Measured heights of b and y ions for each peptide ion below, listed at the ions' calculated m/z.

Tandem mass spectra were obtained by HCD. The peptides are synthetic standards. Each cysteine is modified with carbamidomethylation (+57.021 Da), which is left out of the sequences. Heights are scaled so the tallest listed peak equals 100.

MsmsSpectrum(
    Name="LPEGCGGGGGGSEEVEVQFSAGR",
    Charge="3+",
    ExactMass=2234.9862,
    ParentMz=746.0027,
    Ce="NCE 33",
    peakList=[(175.12, 100, "y1"), (232.14, 27, "y2"), (390.21, 16, "y4"), (397.21, 17, "b4"), (537.28, 28, "y5"), (665.34, 21, "y6"), (764.40, 21, "y7"), (893.45, 37, "y8"), (899.37, 15, "b11"), (992.52, 13, "y9"), (1115.44, 17, "b13"), (1244.48, 27, "b14")]
)

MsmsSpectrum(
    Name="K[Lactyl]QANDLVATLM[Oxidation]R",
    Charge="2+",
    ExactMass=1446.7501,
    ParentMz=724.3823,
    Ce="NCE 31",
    peakList=[(175.12, 34, "y1"), (322.15, 9, "y2"), (329.18, 100, "b2"), (400.22, 67, "b3"), (410.24, 3, "y7²⁺"), (421.22, 10, "b7²⁺"), (435.24, 25, "y3"), (507.27, 2, "b9²⁺"), (514.26, 24, "b4"), (536.29, 17, "y4"), (607.32, 43, "y5"), (624.32, 4, "y11²⁺"), (629.29, 12, "b5"), (706.39, 59, "y6"), (819.48, 6, "y7"), (934.50, 5, "y8"), (1013.53, 8, "b9"), (1048.55, 60, "y9"), (1119.58, 84, "y10"), (1247.64, 26, "y11")]
)

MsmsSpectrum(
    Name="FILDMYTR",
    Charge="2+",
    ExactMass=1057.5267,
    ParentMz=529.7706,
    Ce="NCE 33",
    peakList=[(175.12, 15, "y1"), (261.16, 18, "b2"), (276.17, 4, "y2"), (439.23, 6, "y3"), (489.27, 1, "b4"), (570.27, 40, "y4"), (685.30, 37, "y5"), (798.38, 100, "y6"), (911.47, 9, "y7")]
)

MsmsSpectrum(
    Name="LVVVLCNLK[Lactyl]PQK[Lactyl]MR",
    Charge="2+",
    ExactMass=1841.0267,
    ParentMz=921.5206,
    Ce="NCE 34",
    peakList=[(175.12, 13, "y1"), (213.16, 42, "b2"), (306.16, 6, "y2"), (312.23, 42, "b3"), (411.30, 12, "b4"), (506.28, 4, "y3"), (524.38, 3, "b5"), (634.33, 2, "y4"), (731.39, 100, "y5"), (931.50, 35, "y6"), (1044.59, 14, "y7"), (1158.63, 25, "y8")]
)

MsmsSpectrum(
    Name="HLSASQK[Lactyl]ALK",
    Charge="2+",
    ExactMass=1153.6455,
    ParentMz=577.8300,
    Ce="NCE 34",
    peakList=[(147.11, 12, "y1"), (251.15, 70, "b2"), (260.20, 8, "y2"), (331.23, 7, "y3"), (338.18, 5, "b3"), (409.22, 3, "b4"), (412.72, 14, "b7²⁺"), (448.24, 2, "b8²⁺"), (496.25, 1, "b5"), (531.35, 7, "y4"), (624.31, 5, "b6"), (659.41, 3, "y5"), (746.44, 8, "y6"), (817.48, 11, "y7"), (824.43, 7, "b7"), (895.46, 16, "b8"), (904.51, 100, "y8"), (1008.55, 5, "b9"), (1017.59, 37, "y9")]
)

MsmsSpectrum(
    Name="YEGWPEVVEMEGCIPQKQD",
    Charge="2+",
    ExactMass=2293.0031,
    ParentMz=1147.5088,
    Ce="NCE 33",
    peakList=[(262.10, 8, "y2"), (293.11, 41, "b2"), (350.13, 52, "b3"), (390.20, 36, "y3"), (536.21, 11, "b4"), (615.31, 100, "y5"), (728.39, 7, "y6"), (762.31, 4, "b6"), (945.45, 15, "y8"), (1074.49, 8, "y9"), (1205.53, 9, "y10"), (1334.57, 9, "y11"), (1433.64, 7, "y12"), (1532.71, 4, "y13"), (1758.80, 18, "y15")]
)

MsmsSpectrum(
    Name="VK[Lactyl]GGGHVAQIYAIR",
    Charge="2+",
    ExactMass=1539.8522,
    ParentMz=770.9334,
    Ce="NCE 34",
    peakList=[(175.12, 55, "y1"), (288.20, 7, "y2"), (300.19, 14, "b2"), (357.21, 5, "b3"), (359.24, 10, "y3"), (414.23, 2, "b4"), (453.74, 4, "b9²⁺"), (522.30, 14, "y4"), (535.81, 8, "y9²⁺"), (564.32, 2, "y10²⁺"), (592.83, 5, "y11²⁺"), (608.32, 25, "b6"), (621.34, 24, "y12²⁺"), (635.39, 15, "y5"), (707.38, 14, "b7"), (721.40, 47, "y13²⁺"), (763.45, 18, "y6"), (778.42, 7, "b8"), (834.48, 68, "y7"), (906.48, 7, "b9"), (933.55, 46, "y8"), (1019.56, 5, "b10"), (1070.61, 14, "y9"), (1127.63, 11, "y10"), (1182.63, 3, "b11"), (1184.65, 13, "y11"), (1241.67, 100, "y12"), (1253.66, 2, "b12"), (1366.75, 2, "b13"), (1441.79, 3, "y13")]
)

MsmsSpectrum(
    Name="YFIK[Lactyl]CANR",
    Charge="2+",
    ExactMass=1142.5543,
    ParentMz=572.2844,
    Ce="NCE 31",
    peakList=[(175.12, 100, "y1"), (289.16, 4, "y2"), (311.14, 27, "b2"), (360.20, 6, "y3"), (424.22, 8, "b3"), (428.21, 1, "b6²⁺"), (520.23, 2, "y4"), (624.34, 2, "b4"), (720.35, 1, "y5"), (980.50, 1, "y7")]
)